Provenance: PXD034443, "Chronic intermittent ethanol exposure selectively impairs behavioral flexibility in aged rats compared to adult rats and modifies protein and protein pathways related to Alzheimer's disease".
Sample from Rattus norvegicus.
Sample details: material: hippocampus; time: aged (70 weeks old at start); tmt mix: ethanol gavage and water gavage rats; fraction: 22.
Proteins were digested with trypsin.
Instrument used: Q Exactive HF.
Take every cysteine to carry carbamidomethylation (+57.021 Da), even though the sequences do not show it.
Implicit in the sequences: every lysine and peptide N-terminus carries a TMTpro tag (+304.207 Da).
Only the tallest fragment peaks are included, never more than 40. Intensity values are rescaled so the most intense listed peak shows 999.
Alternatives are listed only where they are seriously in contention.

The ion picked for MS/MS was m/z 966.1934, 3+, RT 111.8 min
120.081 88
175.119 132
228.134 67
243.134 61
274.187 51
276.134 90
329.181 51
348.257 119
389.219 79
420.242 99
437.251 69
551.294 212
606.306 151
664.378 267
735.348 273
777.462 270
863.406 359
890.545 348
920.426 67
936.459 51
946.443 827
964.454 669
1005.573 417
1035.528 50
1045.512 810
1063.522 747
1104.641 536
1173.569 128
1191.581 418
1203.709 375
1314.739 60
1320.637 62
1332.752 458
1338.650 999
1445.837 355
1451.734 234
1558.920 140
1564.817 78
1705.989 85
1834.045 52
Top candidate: N[Deamidated]GEEQTVQFLLEVVDILLNYVR
Match confidence: 0.99
Modifications: deamidation on N1
Elemental formula: C125[13C]7H211N29[15N]2O41
Calculated mass: 2895.5554 Da
Precursor error: +1.0 ppm
Bond coverage: 20 of 21
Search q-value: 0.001
Organism: Rattus norvegicus
Observed mass: 2895.558 Da
Peak identities: {"y1": 175.119, "y2": 274.187, "y3": 437.251, "y4": 551.294, "y5": 664.378, "y6": 777.462, "y7": 890.545, "y8": 1005.573, "y9": 1104.641, "y10": 1203.709, "y11": 1332.752, "y12": 1445.837, "y13": 1558.920, "y14": 1705.989, "y15": 1834.045, "b1": 420.242, "b3": 606.306, "b4": 735.348, "b5": 863.406, "b6": 964.454, "b7": 1063.522, "b8": 1191.581, "b9": 1338.650, "b10": 1451.734, "b11": 1564.817, "y11-H2O": 1314.739, "b6-H2O": 946.443, "b7-H2O": 1045.512, "b8-H2O": 1173.569, "b9-H2O": 1320.637, "a6": 936.459, "a7": 1035.528, "int VQ": 228.134, "int LE": 243.134, "int QF": 276.134, "int QTV": 329.181, "int QFL": 389.219, "immonium F": 120.081}